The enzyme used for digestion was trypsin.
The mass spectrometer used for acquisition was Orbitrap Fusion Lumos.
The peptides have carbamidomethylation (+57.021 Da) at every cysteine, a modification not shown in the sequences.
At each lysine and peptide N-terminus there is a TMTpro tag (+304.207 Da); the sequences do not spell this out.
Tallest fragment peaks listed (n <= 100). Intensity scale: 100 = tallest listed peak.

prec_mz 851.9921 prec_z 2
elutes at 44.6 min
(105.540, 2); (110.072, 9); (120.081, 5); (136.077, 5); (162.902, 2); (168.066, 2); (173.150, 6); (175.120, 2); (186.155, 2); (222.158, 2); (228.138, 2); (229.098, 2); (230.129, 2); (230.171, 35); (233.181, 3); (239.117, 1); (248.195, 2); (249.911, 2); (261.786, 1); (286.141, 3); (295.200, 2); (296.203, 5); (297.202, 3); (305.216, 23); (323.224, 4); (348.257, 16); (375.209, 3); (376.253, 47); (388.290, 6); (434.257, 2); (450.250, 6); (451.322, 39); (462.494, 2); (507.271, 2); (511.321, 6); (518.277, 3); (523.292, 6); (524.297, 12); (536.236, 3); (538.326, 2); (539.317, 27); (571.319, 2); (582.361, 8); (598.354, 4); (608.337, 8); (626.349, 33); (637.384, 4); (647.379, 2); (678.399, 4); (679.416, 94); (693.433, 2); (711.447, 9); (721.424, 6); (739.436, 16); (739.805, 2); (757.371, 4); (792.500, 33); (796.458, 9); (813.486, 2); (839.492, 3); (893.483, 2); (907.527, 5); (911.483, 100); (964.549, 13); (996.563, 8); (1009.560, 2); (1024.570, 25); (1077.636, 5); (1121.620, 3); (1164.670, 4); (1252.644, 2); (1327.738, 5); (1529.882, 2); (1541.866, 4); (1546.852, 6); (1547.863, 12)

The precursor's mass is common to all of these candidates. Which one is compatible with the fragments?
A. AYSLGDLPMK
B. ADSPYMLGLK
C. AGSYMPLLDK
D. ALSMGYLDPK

A
b and y ions matched in the spectrum: 17 for A, 4 for B, 5 for C and 5 for D.

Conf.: 0.99
Matched peaks: 911.483 -> b6; 679.416 -> y3; 376.253 -> b1; 451.322 -> y1; 626.349 -> b3; 792.500 -> y4; 539.317 -> b2; 1024.570 -> b7; 305.216 -> cleaved tag; 348.257 -> a1; 739.436 -> b4; 964.549 -> y6; 796.458 -> b5; 582.361 -> y2; 608.337 -> b3-H2O; 511.321 -> a2; 721.424 -> b4-H2O; 907.527 -> y5; 1077.636 -> y7; 136.077 -> imm Y; 1327.738 -> y9; 598.354 -> a3; 1164.670 -> y8; 1121.620 -> b8; 286.141 -> internal LGD